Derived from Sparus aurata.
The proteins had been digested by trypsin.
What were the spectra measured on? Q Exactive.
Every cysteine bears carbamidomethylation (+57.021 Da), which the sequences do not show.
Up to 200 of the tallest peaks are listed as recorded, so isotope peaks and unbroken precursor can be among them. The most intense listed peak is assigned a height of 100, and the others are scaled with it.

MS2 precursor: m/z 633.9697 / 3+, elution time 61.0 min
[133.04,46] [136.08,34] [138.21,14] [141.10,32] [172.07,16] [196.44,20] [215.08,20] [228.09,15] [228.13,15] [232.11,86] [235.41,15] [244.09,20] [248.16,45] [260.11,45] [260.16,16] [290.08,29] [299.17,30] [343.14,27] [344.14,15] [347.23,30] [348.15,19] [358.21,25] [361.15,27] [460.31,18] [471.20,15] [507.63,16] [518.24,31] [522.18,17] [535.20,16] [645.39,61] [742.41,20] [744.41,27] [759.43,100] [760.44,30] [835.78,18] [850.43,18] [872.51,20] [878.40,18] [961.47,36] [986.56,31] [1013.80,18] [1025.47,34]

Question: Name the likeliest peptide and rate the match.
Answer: CVTYTCENINGQLVTK (99%)

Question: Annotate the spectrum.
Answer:
mz,ion
133.04,a1
136.08,imm(Y)
172.07,internal NG
228.13,internal NI
232.11,a2
244.09,internal EN
248.16,y2
260.11,b2
290.08,internal CE
299.17,internal GQL
343.14,b3-H2O
347.23,y3
361.15,b3
460.31,y4
645.39,y6
742.41,y7-NH3
759.43,y7
760.44,y7 iso1
872.51,y8
986.56,y9